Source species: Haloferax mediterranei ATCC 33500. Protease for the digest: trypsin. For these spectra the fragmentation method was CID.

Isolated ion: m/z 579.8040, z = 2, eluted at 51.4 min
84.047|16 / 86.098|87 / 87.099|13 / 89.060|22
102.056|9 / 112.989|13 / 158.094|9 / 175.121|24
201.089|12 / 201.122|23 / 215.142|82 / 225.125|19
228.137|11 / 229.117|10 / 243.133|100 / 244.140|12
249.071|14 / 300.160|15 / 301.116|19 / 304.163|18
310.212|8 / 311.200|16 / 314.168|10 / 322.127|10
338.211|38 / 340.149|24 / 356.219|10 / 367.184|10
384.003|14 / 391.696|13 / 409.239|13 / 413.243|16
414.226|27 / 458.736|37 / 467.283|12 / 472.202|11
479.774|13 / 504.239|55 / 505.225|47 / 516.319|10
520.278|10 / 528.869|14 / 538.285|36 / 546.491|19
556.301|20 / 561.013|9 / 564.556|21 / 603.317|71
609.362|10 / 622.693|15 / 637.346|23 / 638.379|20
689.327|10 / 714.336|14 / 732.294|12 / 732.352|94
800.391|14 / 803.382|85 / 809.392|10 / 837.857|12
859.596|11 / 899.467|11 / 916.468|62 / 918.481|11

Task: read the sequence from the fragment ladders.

The precursor ion (m/z 579.8040, charge 2+) has a neutral mass of 1157.593 Da.

y series, C-terminal residue first, counted from water plus a proton (19.018):
y1 175.121: +156.103 = R
y2 304.163: +129.042 = E
y4 504.239: +200.076 = a gap consistent with A + E
y5 603.317: +99.078 = V
y6 732.352: +129.035 = E
y7 803.382: +71.030 = A
y8 916.468: +113.086 = L/I
Step from the final y ion to the whole peptide (MH+): 242.13 = a gap consistent with E + L/I, or K + N

The b series goes from the N-terminus, and its starting value is a proton (1.007):
b2 243.133: +242.126 = a gap consistent with E + L/I, or K + N
b3 356.219: +113.086 = L/I
b5 556.301: +200.082 = a gap consistent with A + E

The steps fix [242.126]LAEV[200.076]ER, where a mass stands for residues that they leave open. L stands for leucine or isoleucine, which have the same mass.

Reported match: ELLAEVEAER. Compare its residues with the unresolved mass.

The gap of 242.126 is EL, calculated 242.127.
The gap of 200.076 is EA, calculated 200.080.
Peptide mass: 1157.593 Da (calculated).

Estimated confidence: 99%
Peak identities:
86.098: Imm-L/I
102.056: a1
158.094: y1-NH3
175.121: y1
201.089: internal-AE
201.122: internal-EV-CO
215.142: a2
225.125: b2-H2O
229.117: internal-EV
243.133: b2
304.163: y2
338.211: b3-H2O
356.219: b3
409.239: b4-H2O
458.736: y8++
504.239: y4
538.285: b5-H2O
556.301: b5
603.317: y5
637.346: b6-H2O
714.336: y6-H2O
732.352: y6
803.382: y7
916.468: y8